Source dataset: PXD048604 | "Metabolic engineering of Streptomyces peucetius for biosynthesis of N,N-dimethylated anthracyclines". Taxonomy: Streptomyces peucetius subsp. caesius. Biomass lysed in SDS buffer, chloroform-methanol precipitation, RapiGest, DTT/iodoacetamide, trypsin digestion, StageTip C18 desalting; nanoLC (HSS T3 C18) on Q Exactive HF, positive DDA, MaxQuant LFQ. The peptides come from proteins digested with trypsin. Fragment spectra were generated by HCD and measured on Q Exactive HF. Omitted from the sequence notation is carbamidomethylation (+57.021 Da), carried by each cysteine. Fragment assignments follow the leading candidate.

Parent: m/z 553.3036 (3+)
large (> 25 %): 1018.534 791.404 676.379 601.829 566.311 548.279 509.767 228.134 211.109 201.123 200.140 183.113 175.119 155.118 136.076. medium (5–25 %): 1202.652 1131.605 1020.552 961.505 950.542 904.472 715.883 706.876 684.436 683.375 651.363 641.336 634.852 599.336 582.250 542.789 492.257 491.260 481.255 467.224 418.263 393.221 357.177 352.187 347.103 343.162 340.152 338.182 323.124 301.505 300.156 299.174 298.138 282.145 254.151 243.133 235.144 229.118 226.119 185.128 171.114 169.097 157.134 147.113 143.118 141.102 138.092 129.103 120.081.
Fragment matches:
200.14: a2
1018.53: y10
548.28: y5
228.13: b2
601.83: y12(2+)
566.31: y11(2+)
509.77: y10(2+)
791.40: y7
676.38: y6
201.12: EV-28 internal
211.11: b2-17
175.12: y1
357.18: b3
651.36: y13(2+)
229.12: EV internal
300.16: EVA internal
715.88: y14(2+)
706.88: y14-18(2+)
282.15: EVA-18 internal
171.11: VA internal
961.51: y9
157.13: AL-28 internal
491.26: y4
1131.61: y11
143.12: VA-28 internal
299.17: ALGG internal
481.26: y9(2+)
243.13: LE internal
1202.65: y12
340.15: b3-17
343.16: GGLD internal
185.13: AL internal
Putative peptide: NLEVALGGLDKGSQTR (near certain, 99%)
Mods: none
Formula: C69H120N22O25
Precursor error: +5.7 ppm
Share of listed intensity explained: 67%
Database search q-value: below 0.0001
Residues the ladder does not order: N1-L2, G8-L9, S13-T15